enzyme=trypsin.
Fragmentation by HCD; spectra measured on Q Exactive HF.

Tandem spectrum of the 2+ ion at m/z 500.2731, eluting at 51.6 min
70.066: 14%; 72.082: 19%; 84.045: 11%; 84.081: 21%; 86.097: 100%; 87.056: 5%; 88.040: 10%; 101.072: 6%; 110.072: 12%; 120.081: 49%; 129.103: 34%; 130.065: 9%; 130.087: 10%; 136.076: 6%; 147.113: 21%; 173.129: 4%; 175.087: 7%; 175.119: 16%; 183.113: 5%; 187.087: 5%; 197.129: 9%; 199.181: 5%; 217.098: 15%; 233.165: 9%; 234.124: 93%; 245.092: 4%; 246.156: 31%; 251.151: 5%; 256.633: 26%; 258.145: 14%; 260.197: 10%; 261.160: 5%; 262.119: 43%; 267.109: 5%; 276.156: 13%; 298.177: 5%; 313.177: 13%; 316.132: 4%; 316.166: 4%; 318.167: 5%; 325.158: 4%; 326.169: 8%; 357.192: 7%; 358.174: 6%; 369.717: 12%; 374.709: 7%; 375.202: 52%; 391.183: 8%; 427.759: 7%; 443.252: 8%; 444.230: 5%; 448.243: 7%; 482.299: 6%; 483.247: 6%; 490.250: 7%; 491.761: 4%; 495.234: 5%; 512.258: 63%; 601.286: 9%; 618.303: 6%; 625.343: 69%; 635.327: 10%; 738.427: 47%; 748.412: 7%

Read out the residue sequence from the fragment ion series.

Converting the precursor at m/z 500.2731 (2+) to neutral mass gives 998.532 Da.

y ladder, starting at 19.018 for water plus a proton, read from the C-terminus:
y1 175.119: +156.101 = R
y2 246.156: +71.037 = A
y4 512.258: +266.102 = possibly E + H
y6 738.427: +226.169 = a gap consistent with L/I + L/I
From the final y ion to the whole peptide (MH+): 261.11 = possibly F + N

The b series is read from the N-terminus and starts from a proton (1.007):
b2 262.119: +261.112 = possibly F + N
b3 375.202: +113.083 = L/I
b5 625.343: +250.141 = possibly H + L/I
What is left from the last b ion to MH+ less water: 356.19 = a gap, not read here

The complement of y 512.258 lies 113.09 from b 375.202: L/I
The complement of y 512.258 lies 137.05 from b 625.343: H
The complement of y 246.156 lies 129.05 from b 625.343: E

Putting the steps together: [261.112]LLHEAR. This is not a full sequence. Leu and Ile weigh the same, so both are written L.

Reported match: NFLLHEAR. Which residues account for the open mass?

261.112 = NF (calculated 261.111)
The whole peptide comes to 998.530 Da, against 998.532 measured.

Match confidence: confident, 99%
Fragment annotation:
84.05 → imm(E-H2O)
86.10 → imm(L/I)
87.06 → a1
110.07 → imm(H)
120.08 → imm(F)
175.12 → y1
233.17 → internal-FL-CO
234.12 → a2
245.09 → b2-NH3
246.16 → y2
251.15 → internal-LH
256.63 → y4++
261.16 → internal-FL
262.12 → b2
267.11 → internal-HE
313.18 → b5++
357.19 → b3-H2O
358.17 → b3-NH3
369.72 → y6++
375.20 → b3
443.25 → y7++
491.76 → precursor-NH3++
495.23 → y4-NH3
512.26 → y4
625.34 → b5
738.43 → y6